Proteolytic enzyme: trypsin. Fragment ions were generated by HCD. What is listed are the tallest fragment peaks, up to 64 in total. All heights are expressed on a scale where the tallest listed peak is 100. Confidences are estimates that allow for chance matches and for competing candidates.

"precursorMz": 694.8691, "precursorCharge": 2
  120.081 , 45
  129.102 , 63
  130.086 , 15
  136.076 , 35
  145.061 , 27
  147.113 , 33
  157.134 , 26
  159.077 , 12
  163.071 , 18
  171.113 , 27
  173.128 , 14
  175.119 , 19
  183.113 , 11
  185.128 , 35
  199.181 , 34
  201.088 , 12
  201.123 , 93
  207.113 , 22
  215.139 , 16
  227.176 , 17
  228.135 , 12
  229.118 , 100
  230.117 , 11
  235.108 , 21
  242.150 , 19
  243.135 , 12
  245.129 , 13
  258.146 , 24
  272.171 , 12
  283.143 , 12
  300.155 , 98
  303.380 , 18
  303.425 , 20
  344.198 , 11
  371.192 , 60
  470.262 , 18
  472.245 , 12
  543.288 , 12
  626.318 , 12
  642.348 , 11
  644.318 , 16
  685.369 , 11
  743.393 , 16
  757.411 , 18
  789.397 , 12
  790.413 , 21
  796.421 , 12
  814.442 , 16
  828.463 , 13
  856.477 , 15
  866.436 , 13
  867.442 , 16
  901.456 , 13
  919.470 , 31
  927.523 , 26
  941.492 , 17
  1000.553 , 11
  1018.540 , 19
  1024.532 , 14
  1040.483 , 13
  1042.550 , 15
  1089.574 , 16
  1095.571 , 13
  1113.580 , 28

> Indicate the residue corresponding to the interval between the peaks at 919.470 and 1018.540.
For a gap of 99.070, the match is valine (V), with residue mass 99.068.

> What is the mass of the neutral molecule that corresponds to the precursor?
It comes to 1387.724 Da, via (m/z − 1.00728) × 2.

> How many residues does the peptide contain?
Peptide length = 14 residues.

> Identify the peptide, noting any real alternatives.
DLAAVEDKVTALGS 99%

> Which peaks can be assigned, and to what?
* 145.061 = y2-H2O
* 157.134 = int(LA-CO)
* 163.071 = y2
* 171.113 = int(AV)
* 185.128 = int(LA)
* 201.123 = a2
* 229.118 = b2
* 242.150 = int(AAV)
* 258.146 = y3-H2O
* 300.155 = b3
* 371.192 = b4
* 470.262 = b5
* 642.348 = b13++
* 901.456 = y9-H2O
* 919.470 = y9
* 941.492 = b9
* 1018.540 = y10
* 1024.532 = b10-H2O
* 1042.550 = b10
* 1089.574 = y11
* 1095.571 = b11-H2O
* 1113.580 = b11

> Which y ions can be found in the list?
y2, y9, y10 and y11.